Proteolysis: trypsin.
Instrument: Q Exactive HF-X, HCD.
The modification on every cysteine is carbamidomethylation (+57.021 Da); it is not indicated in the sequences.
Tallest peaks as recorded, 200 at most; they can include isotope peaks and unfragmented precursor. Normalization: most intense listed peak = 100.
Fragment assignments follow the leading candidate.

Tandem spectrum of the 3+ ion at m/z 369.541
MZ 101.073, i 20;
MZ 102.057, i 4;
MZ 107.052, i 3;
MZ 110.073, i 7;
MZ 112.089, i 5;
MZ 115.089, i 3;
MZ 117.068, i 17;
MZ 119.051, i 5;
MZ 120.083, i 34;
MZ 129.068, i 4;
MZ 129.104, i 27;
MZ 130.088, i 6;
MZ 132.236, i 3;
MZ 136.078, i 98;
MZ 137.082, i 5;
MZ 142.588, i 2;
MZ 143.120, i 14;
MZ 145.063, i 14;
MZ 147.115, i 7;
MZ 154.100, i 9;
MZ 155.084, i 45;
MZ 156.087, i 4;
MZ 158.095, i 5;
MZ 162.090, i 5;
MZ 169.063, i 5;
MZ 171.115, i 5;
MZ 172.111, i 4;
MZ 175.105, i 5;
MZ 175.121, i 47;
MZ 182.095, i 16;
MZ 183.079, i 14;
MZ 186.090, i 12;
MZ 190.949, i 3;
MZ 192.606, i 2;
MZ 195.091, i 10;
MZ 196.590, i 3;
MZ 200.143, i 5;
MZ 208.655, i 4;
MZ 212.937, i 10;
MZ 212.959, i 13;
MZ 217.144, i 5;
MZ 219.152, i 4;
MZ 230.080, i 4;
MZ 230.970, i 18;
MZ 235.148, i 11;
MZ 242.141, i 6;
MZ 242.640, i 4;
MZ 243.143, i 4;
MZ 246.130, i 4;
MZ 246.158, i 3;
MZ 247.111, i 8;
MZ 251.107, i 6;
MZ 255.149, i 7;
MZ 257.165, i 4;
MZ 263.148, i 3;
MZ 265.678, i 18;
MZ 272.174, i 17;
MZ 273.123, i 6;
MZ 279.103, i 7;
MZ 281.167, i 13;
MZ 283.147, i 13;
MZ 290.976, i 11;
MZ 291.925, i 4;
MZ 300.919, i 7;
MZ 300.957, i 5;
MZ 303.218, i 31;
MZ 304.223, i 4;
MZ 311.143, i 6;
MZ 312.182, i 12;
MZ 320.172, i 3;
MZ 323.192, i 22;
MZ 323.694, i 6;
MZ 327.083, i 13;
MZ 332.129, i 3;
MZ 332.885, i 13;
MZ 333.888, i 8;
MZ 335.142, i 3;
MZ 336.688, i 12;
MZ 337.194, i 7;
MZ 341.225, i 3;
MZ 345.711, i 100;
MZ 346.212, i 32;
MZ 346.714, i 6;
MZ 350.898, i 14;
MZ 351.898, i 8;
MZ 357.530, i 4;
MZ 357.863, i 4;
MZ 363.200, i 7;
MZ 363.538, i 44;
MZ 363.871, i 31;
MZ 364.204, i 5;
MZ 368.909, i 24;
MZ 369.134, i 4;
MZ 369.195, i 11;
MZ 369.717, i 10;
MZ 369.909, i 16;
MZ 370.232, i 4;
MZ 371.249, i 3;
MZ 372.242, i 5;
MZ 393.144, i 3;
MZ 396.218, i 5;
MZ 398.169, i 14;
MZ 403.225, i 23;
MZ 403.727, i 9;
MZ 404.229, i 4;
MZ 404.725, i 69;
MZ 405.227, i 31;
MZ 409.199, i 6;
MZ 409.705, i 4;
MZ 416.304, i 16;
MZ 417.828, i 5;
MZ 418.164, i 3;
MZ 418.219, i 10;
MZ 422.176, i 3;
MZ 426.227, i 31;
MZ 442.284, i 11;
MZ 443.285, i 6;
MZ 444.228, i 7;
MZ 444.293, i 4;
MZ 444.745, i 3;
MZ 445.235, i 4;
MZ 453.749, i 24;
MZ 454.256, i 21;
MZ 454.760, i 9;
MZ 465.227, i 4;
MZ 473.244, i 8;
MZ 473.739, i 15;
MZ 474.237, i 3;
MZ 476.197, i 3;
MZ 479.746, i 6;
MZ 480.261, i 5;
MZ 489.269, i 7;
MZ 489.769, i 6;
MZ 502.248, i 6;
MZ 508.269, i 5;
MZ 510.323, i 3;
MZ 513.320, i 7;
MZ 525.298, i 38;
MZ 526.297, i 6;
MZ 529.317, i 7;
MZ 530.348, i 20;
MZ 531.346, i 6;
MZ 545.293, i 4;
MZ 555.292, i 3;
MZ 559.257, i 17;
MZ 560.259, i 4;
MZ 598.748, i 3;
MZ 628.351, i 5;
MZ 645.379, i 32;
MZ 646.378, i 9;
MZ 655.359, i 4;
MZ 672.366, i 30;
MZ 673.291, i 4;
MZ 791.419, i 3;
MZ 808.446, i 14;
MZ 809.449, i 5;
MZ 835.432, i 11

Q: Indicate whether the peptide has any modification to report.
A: Modifications to report: none.

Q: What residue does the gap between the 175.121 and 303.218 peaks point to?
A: The separation is 128.097, consistent with lysine (K) at residue mass 128.095.

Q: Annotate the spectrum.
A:
m/z 101.073: a1
m/z 112.089: immonium R-NH3
m/z 136.078: immonium Y
m/z 137.082: immonium Y iso1
m/z 158.095: y1-NH3
m/z 172.111: a2
m/z 175.121: y1
m/z 182.095: b2-H2O
m/z 183.079: b2-NH3
m/z 200.143: y3-NH3++
m/z 208.655: y3++
m/z 257.165: y4-NH3++
m/z 265.678: y4++
m/z 281.167: b3-H2O
m/z 303.218: y2
m/z 304.223: y2 iso1
m/z 323.192: y5++
m/z 323.694: y5++ iso1
m/z 363.538: p-H2O+++
m/z 363.871: p-H2O+++ iso1
m/z 364.204: p-H2O+++ iso2
m/z 393.144: internal YDN
m/z 404.725: y6++
m/z 405.227: y6++ iso1
m/z 416.304: y3
m/z 444.228: b4-H2O
m/z 445.235: b4-H2O iso1
m/z 513.320: y4-NH3
m/z 530.348: y4
m/z 559.257: b5-H2O
m/z 560.259: b5-H2O iso1
m/z 628.351: y5-NH3
m/z 645.379: y5
m/z 646.378: y5 iso1
m/z 791.419: y6-NH3
m/z 808.446: y6
m/z 809.449: y6 iso1

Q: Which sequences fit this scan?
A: QAVYDNIKR - 99%
Looks chimeric with: SGQYFVNHR [z=3] - b2 145.063, b3 273.123, y2 312.182, y3 426.227, y4 525.298, y5 672.366, y6 835.432